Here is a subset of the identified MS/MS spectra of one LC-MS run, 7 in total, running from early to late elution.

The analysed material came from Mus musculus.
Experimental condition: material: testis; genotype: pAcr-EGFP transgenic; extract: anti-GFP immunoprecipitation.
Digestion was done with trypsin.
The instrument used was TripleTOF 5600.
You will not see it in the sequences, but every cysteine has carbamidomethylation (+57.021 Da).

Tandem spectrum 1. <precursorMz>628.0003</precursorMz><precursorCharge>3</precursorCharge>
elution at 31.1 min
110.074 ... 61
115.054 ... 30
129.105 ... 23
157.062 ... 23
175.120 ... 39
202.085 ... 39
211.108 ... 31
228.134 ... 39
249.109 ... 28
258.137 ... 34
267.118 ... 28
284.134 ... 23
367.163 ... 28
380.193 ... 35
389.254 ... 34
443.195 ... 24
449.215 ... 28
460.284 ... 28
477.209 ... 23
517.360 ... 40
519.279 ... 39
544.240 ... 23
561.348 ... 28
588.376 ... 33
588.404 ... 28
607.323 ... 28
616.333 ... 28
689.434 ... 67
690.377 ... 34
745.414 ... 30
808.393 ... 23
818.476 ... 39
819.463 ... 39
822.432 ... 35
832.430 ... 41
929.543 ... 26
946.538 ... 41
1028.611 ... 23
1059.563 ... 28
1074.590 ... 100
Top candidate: SNQVEHLQQETATLRK 0.90
Peak labels:
588.376	y5
689.434	y6
818.476	y7
946.538	y8
1074.590	y9
202.085	b2
808.393	b7
832.430	y14-NH3^2
380.193	int EHL
110.074	imm. H

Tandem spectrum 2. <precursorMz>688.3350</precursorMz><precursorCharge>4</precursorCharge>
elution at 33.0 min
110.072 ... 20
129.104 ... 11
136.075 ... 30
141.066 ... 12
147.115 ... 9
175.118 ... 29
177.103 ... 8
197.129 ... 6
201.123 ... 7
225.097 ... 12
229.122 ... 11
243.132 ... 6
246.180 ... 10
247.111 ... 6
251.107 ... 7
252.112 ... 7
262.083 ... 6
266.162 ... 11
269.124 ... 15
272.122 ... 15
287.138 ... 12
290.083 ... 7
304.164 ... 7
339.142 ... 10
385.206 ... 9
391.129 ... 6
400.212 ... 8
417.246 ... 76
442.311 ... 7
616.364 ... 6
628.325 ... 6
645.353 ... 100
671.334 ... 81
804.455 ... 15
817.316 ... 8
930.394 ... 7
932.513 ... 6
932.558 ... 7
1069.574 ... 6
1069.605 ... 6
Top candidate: ADYESHNLYTCEVVHKTSSSPVVK 0.90
Peak labels:
147.115	y1
246.180	y2
442.311	y4
616.364	y6
804.455	y8
932.558	y9
1069.605	y10
645.353	y17^3
817.316	b7
930.394	b8
129.104	y1-H2O
110.072	imm. H
136.075	imm. Y

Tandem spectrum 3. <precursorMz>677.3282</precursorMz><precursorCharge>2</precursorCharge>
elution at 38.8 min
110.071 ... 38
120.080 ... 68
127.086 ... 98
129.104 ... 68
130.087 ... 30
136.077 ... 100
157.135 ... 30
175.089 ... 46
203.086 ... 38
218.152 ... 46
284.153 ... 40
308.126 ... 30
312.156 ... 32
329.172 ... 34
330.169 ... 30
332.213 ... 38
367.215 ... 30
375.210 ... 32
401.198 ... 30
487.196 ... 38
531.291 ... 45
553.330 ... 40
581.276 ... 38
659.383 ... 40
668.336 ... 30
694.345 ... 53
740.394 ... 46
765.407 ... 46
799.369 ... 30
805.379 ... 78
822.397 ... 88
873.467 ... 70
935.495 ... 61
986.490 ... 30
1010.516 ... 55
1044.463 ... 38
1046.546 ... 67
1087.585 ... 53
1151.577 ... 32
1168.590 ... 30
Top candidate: AMTDLQSM[Oxidation]LEAK 0.90
Peak labels:
218.152	y2
694.345	y6
822.397	y7
935.495	y8
1151.577	y10
203.086	b2
129.104	y1-H2O
130.087	y1-NH3
330.169	y3-NH3
805.379	y7-NH3
175.089	a2

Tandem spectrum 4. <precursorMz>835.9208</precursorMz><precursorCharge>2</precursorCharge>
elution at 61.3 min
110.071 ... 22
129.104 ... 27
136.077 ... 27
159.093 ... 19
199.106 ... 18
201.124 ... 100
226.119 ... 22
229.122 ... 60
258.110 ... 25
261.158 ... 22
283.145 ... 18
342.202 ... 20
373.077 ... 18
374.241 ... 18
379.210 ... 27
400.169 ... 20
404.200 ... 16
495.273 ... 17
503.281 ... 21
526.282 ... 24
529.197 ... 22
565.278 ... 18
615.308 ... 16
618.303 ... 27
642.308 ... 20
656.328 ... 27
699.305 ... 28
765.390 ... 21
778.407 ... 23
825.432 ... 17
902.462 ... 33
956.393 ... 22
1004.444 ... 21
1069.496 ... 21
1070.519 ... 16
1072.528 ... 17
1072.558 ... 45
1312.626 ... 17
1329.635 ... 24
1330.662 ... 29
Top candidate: DILGEAGLHFDELNK 0.99
Peak labels:
261.158	y2
374.241	y3
503.281	y4
618.303	y5
765.390	y6
1072.528	y9
1329.635	y12
778.407	y14^2
229.122	b2
342.202	b3
656.328	b7
1312.626	y12-NH3
201.124	a2
258.110	int GEA
379.210	int AGLH
110.071	imm. H

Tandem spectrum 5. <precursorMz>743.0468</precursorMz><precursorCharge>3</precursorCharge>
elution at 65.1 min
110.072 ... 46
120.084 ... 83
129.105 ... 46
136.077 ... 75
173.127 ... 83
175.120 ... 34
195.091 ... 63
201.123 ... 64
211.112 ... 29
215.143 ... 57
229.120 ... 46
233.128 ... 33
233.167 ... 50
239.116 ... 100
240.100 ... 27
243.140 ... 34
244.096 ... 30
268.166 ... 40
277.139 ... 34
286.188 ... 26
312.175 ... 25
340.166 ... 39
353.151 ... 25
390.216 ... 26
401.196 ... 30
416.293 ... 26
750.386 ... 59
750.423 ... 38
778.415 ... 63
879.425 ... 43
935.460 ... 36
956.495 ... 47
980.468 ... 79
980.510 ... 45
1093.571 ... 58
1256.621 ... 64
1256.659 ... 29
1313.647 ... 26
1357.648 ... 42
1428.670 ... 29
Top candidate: SLLEQDLATYITECSSLKR 0.90
Peak labels:
175.120	y1
416.293	y3
750.386	y6
879.425	y7
980.468	y8
1093.571	y9
1256.621	y10
1357.648	y11
201.123	b2
286.188	y2-NH3
173.127	a2
136.077	imm. Y

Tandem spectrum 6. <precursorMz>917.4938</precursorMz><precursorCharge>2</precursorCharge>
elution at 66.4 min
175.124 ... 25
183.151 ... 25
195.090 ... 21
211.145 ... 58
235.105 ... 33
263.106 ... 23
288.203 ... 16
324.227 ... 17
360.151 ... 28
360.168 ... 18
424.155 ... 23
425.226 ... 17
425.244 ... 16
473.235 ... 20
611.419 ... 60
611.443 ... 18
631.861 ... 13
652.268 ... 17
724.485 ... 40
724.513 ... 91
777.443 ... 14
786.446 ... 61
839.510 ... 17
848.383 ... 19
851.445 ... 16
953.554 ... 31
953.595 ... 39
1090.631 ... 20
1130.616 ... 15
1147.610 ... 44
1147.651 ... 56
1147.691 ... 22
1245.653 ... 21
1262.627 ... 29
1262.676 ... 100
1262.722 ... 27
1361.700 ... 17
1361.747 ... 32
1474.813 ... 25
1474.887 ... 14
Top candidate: DFPLVDGHNDLPLLLR 0.99
Peak labels:
288.203	y2
611.419	y5
724.513	y6
953.554	y8
1090.631	y9
1147.651	y10
1262.676	y11
1361.747	y12
1474.813	y13
786.446	y14^2
263.106	b2
360.151	b3
473.235	b4
1130.616	y10-NH3
1245.653	y11-NH3
777.443	y14-H2O^2
235.105	a2
211.145	int PL
324.227	int LPL
424.155	int DGHN

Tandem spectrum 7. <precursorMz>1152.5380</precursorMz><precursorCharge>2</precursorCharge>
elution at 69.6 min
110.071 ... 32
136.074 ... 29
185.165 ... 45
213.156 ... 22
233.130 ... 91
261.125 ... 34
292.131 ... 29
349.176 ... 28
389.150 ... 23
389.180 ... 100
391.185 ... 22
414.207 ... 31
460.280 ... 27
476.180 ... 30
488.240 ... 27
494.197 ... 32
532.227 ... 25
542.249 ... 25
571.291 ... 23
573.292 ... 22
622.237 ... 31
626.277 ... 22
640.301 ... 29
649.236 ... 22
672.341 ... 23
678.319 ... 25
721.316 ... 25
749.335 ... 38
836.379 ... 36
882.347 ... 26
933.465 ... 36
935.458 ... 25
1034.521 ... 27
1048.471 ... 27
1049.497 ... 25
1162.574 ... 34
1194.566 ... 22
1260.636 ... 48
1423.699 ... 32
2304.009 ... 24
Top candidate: SGYGEQVCYVLDCLAEEALK 0.90
Peak labels:
460.280	y4
933.465	y8
1048.471	y9
1260.636	y11
1423.699	y12
494.197	b5
622.237	b6
721.316	b7
476.180	b5-H2O
389.150	int LDC
136.074	imm. Y